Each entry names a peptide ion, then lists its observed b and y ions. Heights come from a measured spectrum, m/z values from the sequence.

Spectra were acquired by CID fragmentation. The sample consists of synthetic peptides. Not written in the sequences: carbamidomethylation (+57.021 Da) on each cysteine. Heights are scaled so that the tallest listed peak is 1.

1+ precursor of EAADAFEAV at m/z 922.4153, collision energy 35
387.151,0.030 [b4]
458.188,0.020 [b5]
465.234,0.040 [y4]
605.257,0.180 [b6]
651.298,0.020 [y6]
722.336,0.020 [y7]
734.299,0.460 [b7]
805.336,1.000 [b8]

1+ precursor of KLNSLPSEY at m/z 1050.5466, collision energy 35
311.124,0.010 [y2]
356.229,0.030 [b3]
398.156,0.020 [y3]
443.261,0.020 [b4]
495.209,0.350 [y4]
556.345,1.000 [b5]
608.293,0.050 [y5]
653.398,0.020 [b6]
695.325,0.020 [y6]
740.430,0.080 [b7]
809.368,0.020 [y7]
869.473,0.720 [b8]
922.452,0.050 [y8]

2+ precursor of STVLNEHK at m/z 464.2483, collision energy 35
147.113,0.040 [y1]
189.087,0.160 [b2]
284.172,0.120 [y2]
288.155,0.150 [b3]
320.674,0.030 [y5(2+)]
370.208,0.950 [y6(2+)]
391.196,0.020 [b7(2+)]
401.239,0.080 [b4]
413.214,0.130 [y3]
420.732,0.230 [y7(2+)]
515.282,0.030 [b5]
527.257,0.580 [y4]
640.341,1.000 [y5]
644.325,0.040 [b6]
739.410,0.710 [y6]
781.384,0.160 [b7]

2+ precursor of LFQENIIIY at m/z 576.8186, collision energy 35
182.081,0.280 [y1]
261.160,0.010 [b2]
295.165,0.400 [y2]
389.218,0.030 [b3]
408.249,0.260 [y3]
518.261,0.040 [b4]
521.333,0.110 [y4]
632.304,0.120 [b5]
635.376,0.030 [y5]
745.388,0.460 [b6]
764.419,0.040 [y6]
858.472,0.720 [b7]
971.556,1.000 [b8]

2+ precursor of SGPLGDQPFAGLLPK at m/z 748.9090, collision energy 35
242.114,0.050 [b3]
244.166,0.210 [y2]
355.198,0.070 [b4]
357.250,0.190 [y3]
412.219,0.060 [b5]
470.334,0.020 [y4]
527.246,0.340 [b6]
598.392,0.110 [y6]
655.305,0.280 [b7]
676.882,0.920 [y13(2+)]
705.393,0.060 [y14(2+)]
842.513,1.000 [y8]
899.426,0.060 [b9]
970.463,0.400 [b10]
1027.484,0.010 [b11]
1085.599,0.290 [y10]
1140.568,0.210 [b12]
1142.620,0.590 [y11]
1253.652,0.480 [b13]
1255.704,0.040 [y12]

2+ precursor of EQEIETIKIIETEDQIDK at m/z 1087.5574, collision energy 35
375.224,0.050 [y3]
387.151,0.033 [b3]
500.235,0.033 [b4]
503.282,0.233 [y4]
602.309,0.017 [y10(2+)]
618.309,0.250 [y5]
629.278,0.050 [b5]
666.356,0.033 [y11(2+)]
714.385,0.100 [b12(2+)]
730.325,0.117 [b6]
747.352,0.100 [y6]
773.422,0.017 [y13(2+)]
836.420,0.050 [b14(2+)]
837.943,0.133 [y14(2+)]
843.409,0.167 [b7]
848.400,0.517 [y7]
894.485,0.317 [y15(2+)]
900.449,0.100 [b15(2+)]
956.991,0.117 [b16(2+)]
959.007,0.167 [y16(2+)]
971.504,0.050 [b8]
977.442,0.467 [y8]
1014.505,0.233 [b17(2+)]
1023.036,0.533 [y17(2+)]
1090.526,0.050 [y9]
1197.672,0.250 [b10]
1203.610,0.700 [y10]
1326.715,0.183 [b11]
1331.705,1.000 [y11]
1427.763,0.050 [b12]
1444.789,0.250 [y12]
1545.837,0.350 [y13]
1556.805,0.100 [b13]
1671.832,0.333 [b14]
1674.880,0.233 [y14]
1787.964,0.050 [y15]
1799.891,0.100 [b15]
1912.975,0.067 [b16]
1917.006,0.033 [y16]

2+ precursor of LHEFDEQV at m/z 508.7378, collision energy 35
246.145,0.070 [y2]
251.150,0.050 [b2]
375.187,0.030 [y3]
380.193,0.030 [b3]
386.169,0.090 [b6(2+)]
450.198,1.000 [b7(2+)]
452.196,0.040 [y7(2+)]
490.214,0.110 [y4]
527.261,0.060 [b4]
642.288,0.140 [b5]
766.325,0.020 [y6]
771.331,0.270 [b6]
899.389,0.510 [b7]

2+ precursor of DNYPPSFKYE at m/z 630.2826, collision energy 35
230.077,0.210 [b2]
311.124,0.040 [y2]
393.140,0.200 [b3]
434.216,0.100 [y7(2+)]
439.219,0.060 [y3]
490.193,0.020 [b4]
515.748,0.100 [y8(2+)]
556.756,0.090 [b9(2+)]
572.769,0.020 [y9(2+)]
586.287,0.040 [y4]
587.246,0.010 [b5]
674.278,0.020 [b6]
770.372,0.110 [y6]
821.346,0.070 [b7]
867.425,1.000 [y7]
949.441,0.050 [b8]
1030.488,0.050 [y8]
1112.505,0.070 [b9]

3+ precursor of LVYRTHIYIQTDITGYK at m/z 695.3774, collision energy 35
213.160,0.040 [b2]
234.626,0.010 [y4(2+)]
266.666,0.020 [b4(2+)]
291.168,0.020 [y5(2+)]
310.176,0.030 [y2]
317.190,0.010 [b5(2+)]
348.682,0.020 [y6(2+)]
367.198,0.080 [y3]
376.223,0.050 [b3]
385.719,0.330 [b6(2+)]
399.206,0.030 [y7(2+)]
442.261,0.870 [b7(2+)]
463.235,0.030 [y8(2+)]
468.245,0.160 [y4]
519.777,0.080 [y9(2+)]
523.793,1.000 [b8(2+)]
532.324,0.060 [b4]
580.335,0.670 [b9(2+)]
581.329,0.390 [y5]
601.309,0.150 [y10(2+)]
633.372,0.090 [b5]
644.364,0.660 [b10(2+)]
657.851,0.200 [y11(2+)]
726.380,0.040 [y12(2+)]
752.401,0.300 [b12(2+)]
770.431,0.750 [b6]
776.904,0.020 [y13(2+)]
797.404,0.730 [y7]
808.943,0.080 [b13(2+)]
854.954,0.030 [y14(2+)]
859.467,0.080 [b14(2+)]
883.515,0.370 [b7]
887.978,0.060 [b15(2+)]
925.463,0.760 [y8]
936.486,0.650 [y15(2+)]
969.510,0.160 [b16(2+)]
986.020,0.060 [y16(2+)]
1038.547,0.610 [y9]
1046.578,0.170 [b8]
1159.662,0.090 [b9]
1201.610,0.430 [y10]
1314.694,0.030 [y11]

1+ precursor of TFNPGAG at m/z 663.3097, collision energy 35
301.151,1.000 [y4]
363.166,0.040 [b3]
415.194,0.430 [y5]
460.219,0.020 [b4]
517.241,0.090 [b5]
588.278,0.560 [b6]

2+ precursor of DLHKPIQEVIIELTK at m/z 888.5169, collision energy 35
361.245,0.020 [y3]
366.177,0.130 [b3]
472.787,0.010 [y8(2+)]
490.287,0.030 [y4]
494.272,0.150 [b4]
587.335,0.030 [b10(2+)]
591.325,0.070 [b5]
603.371,0.040 [y5]
643.877,0.020 [b11(2+)]
704.409,0.020 [b6]
705.932,0.120 [y12(2+)]
708.398,0.050 [b12(2+)]
716.455,0.030 [y6]
764.940,0.050 [b13(2+)]
774.461,0.130 [y13(2+)]
815.524,0.080 [y7]
831.003,0.200 [y14(2+)]
832.468,0.040 [b7]
944.566,0.020 [y8]
961.510,0.010 [b8]
1060.579,0.030 [b9]
1072.625,0.030 [y9]
1173.663,0.040 [b10]
1185.709,0.110 [y10]
1282.762,1.000 [y11]
1286.747,0.050 [b11]
1410.857,0.110 [y12]
1415.789,0.040 [b12]
1528.873,0.030 [b13]
1629.921,0.020 [b14]

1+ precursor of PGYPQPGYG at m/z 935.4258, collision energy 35
318.145,0.100 [b3]
393.177,0.790 [y4]
415.198,0.030 [b4]
521.235,0.020 [y5]
543.256,1.000 [b5]
618.288,0.760 [y6]
640.309,0.050 [b6]
697.330,0.150 [b7]
781.352,0.200 [y7]
838.373,0.020 [y8]
860.394,0.760 [b8]

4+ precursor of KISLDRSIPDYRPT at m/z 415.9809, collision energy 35
217.118,0.050 [y2]
268.645,0.080 [y4(2+)]
337.538,0.040 [b9(3+)]
357.219,0.010 [b6(2+)]
373.219,0.080 [y3]
374.685,0.260 [y6(2+)]
375.880,0.040 [b10(3+)]
400.735,0.060 [b7(2+)]
407.207,0.120 [y10(3+)]
457.277,1.000 [b8(2+)]
482.268,0.120 [b12(3+)]
505.803,0.040 [b9(2+)]
514.619,0.020 [b13(3+)]
536.283,0.160 [y4]
563.317,0.180 [b10(2+)]
651.310,0.050 [y5]

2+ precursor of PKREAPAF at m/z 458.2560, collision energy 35
166.086,0.050 [y1]
237.123,0.020 [y2]
334.176,0.130 [y3]
340.198,0.150 [b6(2+)]
375.716,1.000 [b7(2+)]
382.256,0.020 [b3]
405.213,0.030 [y4]
409.730,0.030 [y7(2+)]
511.299,0.030 [b4]
582.336,0.230 [b5]
679.389,0.020 [b6]
690.357,0.060 [y6]
750.426,0.120 [b7]
818.452,0.020 [y7]